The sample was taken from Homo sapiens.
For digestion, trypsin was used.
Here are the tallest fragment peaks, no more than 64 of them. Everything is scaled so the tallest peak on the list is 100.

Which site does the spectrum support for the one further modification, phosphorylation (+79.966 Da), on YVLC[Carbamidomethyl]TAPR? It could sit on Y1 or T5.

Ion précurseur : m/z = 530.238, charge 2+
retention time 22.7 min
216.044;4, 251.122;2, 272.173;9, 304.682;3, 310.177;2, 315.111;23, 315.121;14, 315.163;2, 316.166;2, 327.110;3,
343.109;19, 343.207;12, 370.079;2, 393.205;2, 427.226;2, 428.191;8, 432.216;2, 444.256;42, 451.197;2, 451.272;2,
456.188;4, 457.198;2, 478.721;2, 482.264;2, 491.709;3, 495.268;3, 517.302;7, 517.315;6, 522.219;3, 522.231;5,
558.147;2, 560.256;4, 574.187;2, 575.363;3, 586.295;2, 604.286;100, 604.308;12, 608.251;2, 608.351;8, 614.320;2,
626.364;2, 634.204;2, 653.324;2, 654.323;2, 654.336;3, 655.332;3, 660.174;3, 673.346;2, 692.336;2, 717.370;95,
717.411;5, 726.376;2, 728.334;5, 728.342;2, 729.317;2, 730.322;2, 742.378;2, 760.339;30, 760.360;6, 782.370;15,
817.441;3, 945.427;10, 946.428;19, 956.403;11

Modification at Y1 explains y4 at 444.256, y5 at 604.286 and y6 at 717.370; modification at T5 does not. Site = Y1; peptide = Y[Phospho]VLC[Carbamidomethyl]TAPR.

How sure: 99%
Marked peaks: a1 at 216.044; y2 at 272.173; a2 at 315.111; b2 at 343.109; y3 at 343.207; y4-17 at 427.226; a3 at 428.191; y4 at 444.256; b3 at 456.188; y5 at 604.286; y6 at 717.370